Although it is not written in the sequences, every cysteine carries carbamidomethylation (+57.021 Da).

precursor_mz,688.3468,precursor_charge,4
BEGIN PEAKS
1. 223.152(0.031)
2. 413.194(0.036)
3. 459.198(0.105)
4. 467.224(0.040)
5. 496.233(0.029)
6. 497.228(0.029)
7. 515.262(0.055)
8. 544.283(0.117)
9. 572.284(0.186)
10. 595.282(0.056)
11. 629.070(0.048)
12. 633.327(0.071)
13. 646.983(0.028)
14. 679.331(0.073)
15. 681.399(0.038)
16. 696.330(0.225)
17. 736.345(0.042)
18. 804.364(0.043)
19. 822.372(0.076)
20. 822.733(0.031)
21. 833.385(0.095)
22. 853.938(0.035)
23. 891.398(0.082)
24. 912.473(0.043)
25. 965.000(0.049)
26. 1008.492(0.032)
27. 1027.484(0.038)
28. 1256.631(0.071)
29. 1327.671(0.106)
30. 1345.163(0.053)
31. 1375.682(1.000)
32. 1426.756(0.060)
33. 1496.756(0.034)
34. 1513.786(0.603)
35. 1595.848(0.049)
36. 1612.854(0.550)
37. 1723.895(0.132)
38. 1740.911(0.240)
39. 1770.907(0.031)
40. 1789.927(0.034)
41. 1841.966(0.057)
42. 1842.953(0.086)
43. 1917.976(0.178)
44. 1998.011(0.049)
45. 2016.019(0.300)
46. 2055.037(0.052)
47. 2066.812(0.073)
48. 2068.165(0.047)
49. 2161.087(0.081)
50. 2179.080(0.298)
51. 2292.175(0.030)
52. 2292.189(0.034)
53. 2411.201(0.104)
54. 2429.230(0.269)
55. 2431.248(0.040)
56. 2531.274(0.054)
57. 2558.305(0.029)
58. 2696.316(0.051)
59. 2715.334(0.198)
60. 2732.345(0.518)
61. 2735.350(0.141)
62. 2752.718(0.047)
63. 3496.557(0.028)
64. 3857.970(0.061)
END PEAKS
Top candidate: GYTHLYSSTQVSVRPLQHTQYER
Posterior probability: 0.99
Elemental formula: C121H184N36O38
Theoretical neutral mass: 2749.3572 Da
Precursor mass error: +0.3 ppm
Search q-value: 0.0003
Source protein: Dolichyl-diphosphooligosaccharide--protein glycosyltransferase 48 kDa subunit (Ddost, O54734)
Species: Mus musculus
Measured neutral mass: 2749.358 Da
Peptide ends: one end was not made by the enzyme
Peak assignments: b4 = 459.198 | y3 = 467.224 | YTHL internal = 515.262 | b5 = 572.284 | y4 = 595.282 | y21(4+) = 633.327 | y5 = 696.330 | b7-H2O = 804.364 | b7 = 822.372 | y6 = 833.385 | b8-H2O = 891.398 | y15-H2O(2+) = 912.473 | y16(2+) = 965.000 | y21-H2O(2+) = 1256.631 | y10 = 1327.671 | prec(2+) = 1375.682 | y11 = 1426.756 | y12-NH3 = 1496.756 | y12 = 1513.786 | y13 = 1612.854 | y14-NH3 = 1723.895 | y14 = 1740.911 | b16 = 1789.927 | y15 = 1841.966 | b17 = 1917.976 | y17-H2O = 1998.011 | y17 = 2016.019 | b18 = 2055.037 | y18-H2O = 2161.087 | y18 = 2179.080 | y19 = 2292.175 | y20-H2O = 2411.201 | y20 = 2429.230

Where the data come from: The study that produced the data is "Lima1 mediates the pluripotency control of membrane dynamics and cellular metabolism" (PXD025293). The sample material stems from Mus musculus. Enzyme: trypsin. Spectra were acquired on timsTOF Pro. Where isotope peaks gave a fragment's charge, it was converted to its singly charged m/z.